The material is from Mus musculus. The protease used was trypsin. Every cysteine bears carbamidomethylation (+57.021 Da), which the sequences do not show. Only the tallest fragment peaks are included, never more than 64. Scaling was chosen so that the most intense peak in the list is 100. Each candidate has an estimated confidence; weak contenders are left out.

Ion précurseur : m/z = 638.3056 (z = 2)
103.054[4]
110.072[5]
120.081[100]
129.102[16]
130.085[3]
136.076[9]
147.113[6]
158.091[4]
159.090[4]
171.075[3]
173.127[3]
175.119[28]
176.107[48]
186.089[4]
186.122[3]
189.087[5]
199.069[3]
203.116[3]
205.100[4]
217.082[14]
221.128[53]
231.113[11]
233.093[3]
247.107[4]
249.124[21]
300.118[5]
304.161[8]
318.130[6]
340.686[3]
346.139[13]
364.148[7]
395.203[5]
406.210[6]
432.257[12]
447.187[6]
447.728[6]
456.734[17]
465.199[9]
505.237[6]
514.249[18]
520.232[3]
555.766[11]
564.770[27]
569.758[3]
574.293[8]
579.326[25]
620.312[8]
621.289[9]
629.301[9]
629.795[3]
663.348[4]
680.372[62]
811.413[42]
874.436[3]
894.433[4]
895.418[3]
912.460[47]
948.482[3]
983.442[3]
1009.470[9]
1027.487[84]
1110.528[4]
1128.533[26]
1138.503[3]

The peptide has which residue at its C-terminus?
The residue is arginine (R).

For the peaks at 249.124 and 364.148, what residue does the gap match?
The observed gap, 115.024, agrees with the residue mass of aspartate (D), 115.027.

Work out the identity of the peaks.
120.081 is imm(F); 158.091 is y1-NH3; 175.119 is y1; 189.087 is int. TD-CO; 199.069 is int. TD-H2O; 205.100 is int. TM-CO; 217.082 is int. TD; 221.128 is a2; 231.113 is b2-H2O; 233.093 is int. TM; 249.124 is b2; 300.118 is int. TDT-H2O; 304.161 is y2; 318.130 is int. TDT; 340.686 is y5++; 346.139 is b3-H2O; 364.148 is b3; 406.210 is y6++; 432.257 is y3; 447.187 is b4-H2O; 447.728 is y7-H2O++; 456.734 is y7++; 465.199 is b4; 505.237 is y8-H2O++; 514.249 is y8++; 555.766 is y9-H2O++; 564.770 is y9++; 579.326 is y4; 629.301 is parent-H2O++; 629.795 is parent-NH3++; 663.348 is y5-NH3; 680.372 is y5; 811.413 is y6; 912.460 is y7; 1009.470 is y8-H2O; 1027.487 is y8; 1110.528 is y9-H2O; 1128.533 is y9

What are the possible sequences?
FTDTMTFKER (99%)

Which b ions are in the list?
b2, b3 and b4.

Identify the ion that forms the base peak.
Identity of m/z 120.081: imm(F) - the immonium ion of phenylalanine.

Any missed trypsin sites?
It contains 1, located after K8.

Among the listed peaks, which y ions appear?
y1, y2, y3, y4, y5, y6, y7, y8 and y9.